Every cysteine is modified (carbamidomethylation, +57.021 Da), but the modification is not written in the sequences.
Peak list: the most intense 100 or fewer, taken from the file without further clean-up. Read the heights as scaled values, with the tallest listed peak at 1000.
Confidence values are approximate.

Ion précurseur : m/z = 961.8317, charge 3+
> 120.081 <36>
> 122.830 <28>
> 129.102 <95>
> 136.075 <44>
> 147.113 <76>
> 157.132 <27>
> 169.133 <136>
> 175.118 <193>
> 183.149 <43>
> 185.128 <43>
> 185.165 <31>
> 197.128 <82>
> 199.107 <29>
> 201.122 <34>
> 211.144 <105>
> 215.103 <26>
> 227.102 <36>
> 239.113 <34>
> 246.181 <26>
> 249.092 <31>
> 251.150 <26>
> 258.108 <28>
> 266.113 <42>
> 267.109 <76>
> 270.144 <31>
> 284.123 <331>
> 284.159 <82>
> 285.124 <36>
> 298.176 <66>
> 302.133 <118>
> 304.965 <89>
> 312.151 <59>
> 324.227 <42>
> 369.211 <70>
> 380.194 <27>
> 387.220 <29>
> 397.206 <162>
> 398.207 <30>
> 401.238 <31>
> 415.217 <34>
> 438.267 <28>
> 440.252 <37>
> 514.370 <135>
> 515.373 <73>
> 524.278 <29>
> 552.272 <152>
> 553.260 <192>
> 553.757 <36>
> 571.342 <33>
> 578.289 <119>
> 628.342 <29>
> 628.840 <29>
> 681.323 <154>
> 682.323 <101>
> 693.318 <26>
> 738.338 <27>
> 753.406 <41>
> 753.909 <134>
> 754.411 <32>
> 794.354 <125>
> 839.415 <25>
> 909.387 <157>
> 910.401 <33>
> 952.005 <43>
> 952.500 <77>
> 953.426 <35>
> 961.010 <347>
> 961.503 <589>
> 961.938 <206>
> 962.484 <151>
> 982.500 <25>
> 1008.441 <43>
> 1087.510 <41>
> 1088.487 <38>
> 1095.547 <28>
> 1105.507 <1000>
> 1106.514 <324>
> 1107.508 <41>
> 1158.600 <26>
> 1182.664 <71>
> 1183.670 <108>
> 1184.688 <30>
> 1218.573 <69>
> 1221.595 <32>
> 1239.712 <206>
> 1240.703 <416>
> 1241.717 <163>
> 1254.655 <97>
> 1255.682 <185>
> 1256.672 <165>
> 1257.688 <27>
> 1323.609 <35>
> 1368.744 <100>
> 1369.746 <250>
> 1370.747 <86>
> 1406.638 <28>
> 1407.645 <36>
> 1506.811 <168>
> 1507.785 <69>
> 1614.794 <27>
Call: LSTVVAPVIQSSSPEGLIPVDTDSASASR
Estimated probability: 0.90
Modified residues: none | Precursor error: -4.9 ppm | Matched intensity: 35% | Bond coverage: 13 of 28 | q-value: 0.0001 | Source protein: tRNA (32-2'-O)-methyltransferase regulator THADA (Thada, A8C756) | Residues: 950-978 | Species: Mus musculus | Measured neutral mass: 2882.473 Da | Stretches of unproven order: L1-S2, T3-V4, V5-A6, P7-S12, P14-L17, S24-S28
Fragment assignments: 175.118: y1 +R, 578.289: y6, 693.318: y7 +D, 794.354: y8 +T, 909.387: y9 +D, 1008.441: y10 +V, 1105.507: y11 +P, 553.260: y11^2, 1218.573: y12 +I, 1614.794: y16, 201.122: b2 +LS, 401.238: b4 +TV, 571.342: b6 +VA, 1182.664: b12, 1087.510: y11-18, 1088.487: y11-17, 284.159: b3-18, 266.113: internal PEG-18, 284.123: internal PEG, 312.151: internal PVD, 324.227: internal LIP, 387.220: internal STVV, 397.206: internal PEGL, 438.267: internal PVIQ, 285.124: internal PEG 13C, 398.207: internal PEGL 13C, 553.757: y11^2 13C, 1106.514: y11 13C, 1107.508: y11 13C2

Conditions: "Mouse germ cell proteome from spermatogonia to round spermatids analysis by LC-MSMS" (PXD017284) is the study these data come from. Source species: Mus musculus. Experimental condition: material: male germ cells; fraction: fraction 3. The proteins had been digested by trypsin. MS instrument: Q Exactive HF | fragmentation: HCD.